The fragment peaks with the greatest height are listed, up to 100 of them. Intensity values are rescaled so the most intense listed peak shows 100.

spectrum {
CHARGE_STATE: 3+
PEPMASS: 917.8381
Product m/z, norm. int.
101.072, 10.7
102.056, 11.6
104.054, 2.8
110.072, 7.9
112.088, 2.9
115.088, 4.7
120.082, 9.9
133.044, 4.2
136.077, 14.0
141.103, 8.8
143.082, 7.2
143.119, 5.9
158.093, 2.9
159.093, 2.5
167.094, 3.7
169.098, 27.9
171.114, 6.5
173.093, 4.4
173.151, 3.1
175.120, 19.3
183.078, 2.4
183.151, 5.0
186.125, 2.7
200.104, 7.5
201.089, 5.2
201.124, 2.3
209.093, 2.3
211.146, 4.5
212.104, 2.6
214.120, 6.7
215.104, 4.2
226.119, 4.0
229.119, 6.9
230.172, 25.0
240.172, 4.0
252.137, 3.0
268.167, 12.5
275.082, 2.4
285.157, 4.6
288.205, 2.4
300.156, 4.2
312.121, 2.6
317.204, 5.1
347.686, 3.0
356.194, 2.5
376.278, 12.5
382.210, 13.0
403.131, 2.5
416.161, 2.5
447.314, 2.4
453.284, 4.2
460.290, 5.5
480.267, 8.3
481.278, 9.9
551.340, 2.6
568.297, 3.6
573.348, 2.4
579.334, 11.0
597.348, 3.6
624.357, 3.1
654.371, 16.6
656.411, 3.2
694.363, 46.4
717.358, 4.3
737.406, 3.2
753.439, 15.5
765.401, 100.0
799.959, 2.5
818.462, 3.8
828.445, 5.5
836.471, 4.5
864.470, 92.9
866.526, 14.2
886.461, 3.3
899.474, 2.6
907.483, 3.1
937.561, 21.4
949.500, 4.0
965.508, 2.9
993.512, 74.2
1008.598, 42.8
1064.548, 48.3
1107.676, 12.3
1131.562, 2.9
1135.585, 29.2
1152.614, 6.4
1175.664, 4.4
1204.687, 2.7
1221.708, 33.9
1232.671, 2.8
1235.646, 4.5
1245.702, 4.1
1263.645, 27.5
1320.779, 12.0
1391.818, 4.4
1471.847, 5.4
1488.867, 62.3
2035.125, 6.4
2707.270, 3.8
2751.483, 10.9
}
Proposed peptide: (tmt)-SYVDAVEAAQPAVNVAALVGHTALR
Probability: 99%
Precursor error: +0.2 ppm; Taxon: Cupriavidus necator; Measured neutral mass: 2750.492 Da
Annotated peaks: y1 (175.120) | y2 (288.205) | y4 (460.290) | y5 (597.348) | y6 (654.371) | y7 (753.439) | y8 (866.526) | y9 (937.561) | y10 (1008.598) | y11 (1107.676) | y12 (1221.708) | y13 (1320.779) | y14 (1391.818) | y15 (1488.867) | b1 (317.204) | b2 (480.267) | b3 (579.334) | b4 (694.363) | b5 (765.401) | b6 (864.470) | b7 (993.512) | b8 (1064.548) | b9 (1135.585) | b10 (1263.645) | b23++ (1232.671) | y1-NH3 (158.093) | y12-NH3 (1204.687) | y15-NH3 (1471.847) | y16-H2O++ (799.959) | a3 (551.340) | a5 (737.406) | a6 (836.471) | a10 (1235.646) | int AA-CO (115.088) | int PA-CO (141.103) | int AA (143.082) | int AV-CO (143.119) | int PA (169.098) | int AV (171.114) | int TA (173.093) | int EA-H2O (183.078) | int VN-CO (186.125) | int AQ (200.104) | int EA (201.089) | int VE-CO (201.124) | int VN (214.120) | int VD (215.104) | int QP (226.119) | int VE (229.119) | int PAV (268.167) | int AVN (285.157) | int AVE (300.156) | int NVAA (356.194) | int PAVN (382.210) | int PAVNV (481.278) | imm(Q) (101.072) | imm(E) (102.056) | imm(H) (110.072) | imm(R-NH3) (112.088) | imm(Y) (136.077) | whole tag (230.172)

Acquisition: Sample from Cupriavidus necator H16. The sample: strain: H16; material: cells. Protease used: trypsin. Instrument used: Q Exactive. Fragments with a clear isotope pattern were recalculated as singly charged ions.